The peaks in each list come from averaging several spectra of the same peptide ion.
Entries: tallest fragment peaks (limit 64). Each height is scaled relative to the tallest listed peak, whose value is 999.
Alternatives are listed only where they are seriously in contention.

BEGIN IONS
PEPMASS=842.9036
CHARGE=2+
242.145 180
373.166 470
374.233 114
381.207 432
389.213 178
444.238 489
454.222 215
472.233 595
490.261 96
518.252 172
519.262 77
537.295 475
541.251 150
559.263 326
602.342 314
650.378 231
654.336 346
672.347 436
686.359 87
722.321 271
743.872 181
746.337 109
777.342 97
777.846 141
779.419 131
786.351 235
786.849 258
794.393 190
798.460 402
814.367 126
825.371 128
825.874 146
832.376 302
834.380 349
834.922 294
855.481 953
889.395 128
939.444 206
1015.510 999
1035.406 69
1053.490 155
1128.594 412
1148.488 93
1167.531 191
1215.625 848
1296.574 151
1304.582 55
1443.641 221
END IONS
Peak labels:
m/z 537.295: y_5
m/z 381.207: y_3
m/z 834.380: precursor-17^2
m/z 722.321: y_12^2
m/z 786.849: y_13^2 13C
m/z 786.351: y_13^2
m/z 650.378: y_6
m/z 1443.641: y_12
m/z 939.444: y_8
m/z 1167.531: y_10
m/z 242.145: b_2
m/z 389.213: b_3
m/z 518.252: b_4
m/z 1053.490: y_9
m/z 1296.574: y_11
m/z 777.846: y_13-18^2 13C
m/z 779.419: y_7
m/z 746.337: b_6
m/z 777.342: y_13-18^2
m/z 490.261: a_4
m/z 1148.488: b_9
m/z 519.262: b_4 13C
m/z 1035.406: b_8
m/z 1304.582: b_11
Potential peptides:
1. IQFENNC[Carbamidomethyl]EIGVFSK | near certain
Chemical formula: C74H113N19O24S; Theoretical neutral mass: 1683.7927 Da; Matched intensity: 35%; Backbone bonds with an ion: 10 of 13; Order taken from the database: G10-V11, F12-K14

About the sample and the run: In terms of species, the sample is from Zea mays. For these spectra the fragmentation method was CID.